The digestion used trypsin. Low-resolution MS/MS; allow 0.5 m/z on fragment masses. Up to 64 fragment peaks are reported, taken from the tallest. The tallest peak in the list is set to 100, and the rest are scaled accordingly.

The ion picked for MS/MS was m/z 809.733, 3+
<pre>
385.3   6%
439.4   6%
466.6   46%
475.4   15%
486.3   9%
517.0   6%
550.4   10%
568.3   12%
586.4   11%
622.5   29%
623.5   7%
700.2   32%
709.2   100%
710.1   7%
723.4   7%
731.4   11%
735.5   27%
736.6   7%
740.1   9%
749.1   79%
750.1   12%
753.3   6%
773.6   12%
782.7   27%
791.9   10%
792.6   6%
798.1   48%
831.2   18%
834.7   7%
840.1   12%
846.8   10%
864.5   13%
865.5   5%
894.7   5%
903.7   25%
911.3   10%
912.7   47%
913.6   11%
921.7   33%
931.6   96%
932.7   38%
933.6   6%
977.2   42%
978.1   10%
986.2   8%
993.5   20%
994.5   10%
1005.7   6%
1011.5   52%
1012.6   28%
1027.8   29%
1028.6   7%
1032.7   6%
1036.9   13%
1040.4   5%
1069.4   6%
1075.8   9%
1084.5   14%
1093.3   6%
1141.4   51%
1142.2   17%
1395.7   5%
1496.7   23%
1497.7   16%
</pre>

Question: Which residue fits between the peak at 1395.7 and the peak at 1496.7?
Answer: Gap 101.0: threonine (T), residue mass 101.0.

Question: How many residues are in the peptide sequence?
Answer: The peptide is 22 residues long.

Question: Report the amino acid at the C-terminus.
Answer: Lysine, written K.

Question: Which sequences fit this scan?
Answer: ELLTEYDFPGDDTPVIFGSALK
Probability correct: 90%

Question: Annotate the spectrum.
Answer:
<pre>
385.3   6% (?)
439.4   6% (b4-H2O)
466.6   46% (y9^2)
475.4   15% (y5)
486.3   9% (?)
517.0   6% (y10^2)
550.4   10% (?)
568.3   12% (b5-H2O)
586.4   11% (b5)
622.5   29% (y6)
623.5   7% (y6 13C)
700.2   32% (?)
709.2   100% (y14^2)
710.1   7% (?)
723.4   7% (?)
731.4   11% (b6-H2O)
735.5   27% (y7)
736.6   7% (y7 13C)
740.1   9% (b13-H2O^2)
749.1   79% (b13^2)
750.1   12% (?)
753.3   6% (?)
773.6   12% (y15-H2O^2)
782.7   27% (y15^2)
791.9   10% (?)
792.6   6% (?)
798.1   48% (?)
831.2   18% (y16-H2O^2)
834.7   7% (y8)
840.1   12% (y16^2)
846.8   10% (b15^2)
864.5   13% (b7)
865.5   5% (b7 13C)
894.7   5% (b16-H2O^2)
903.7   25% (b16^2)
911.3   10% (?)
912.7   47% (y17-H2O^2)
913.6   11% (?)
921.7   33% (y17^2)
931.6   96% (y9)
932.7   38% (y9 13C)
933.6   6% (?)
977.2   42% (b17^2)
978.1   10% (?)
986.2   8% (y18^2)
993.5   20% (b8-H2O)
994.5   10% (b8-H2O 13C)
1005.7   6% (b18^2)
1011.5   52% (b8)
1012.6   28% (b8 13C)
1027.8   29% (y19-H2O^2)
1028.6   7% (?)
1032.7   6% (y10)
1036.9   13% (y19^2)
1040.4   5% (?)
1069.4   6% (?)
1075.8   9% (b20-H2O^2)
1084.5   14% (?)
1093.3   6% (y20^2)
1141.4   51% (b21^2)
1142.2   17% (?)
1395.7   5% (b12)
1496.7   23% (b13)
1497.7   16% (b13 13C)
</pre>

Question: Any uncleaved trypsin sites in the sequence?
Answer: No missed sites.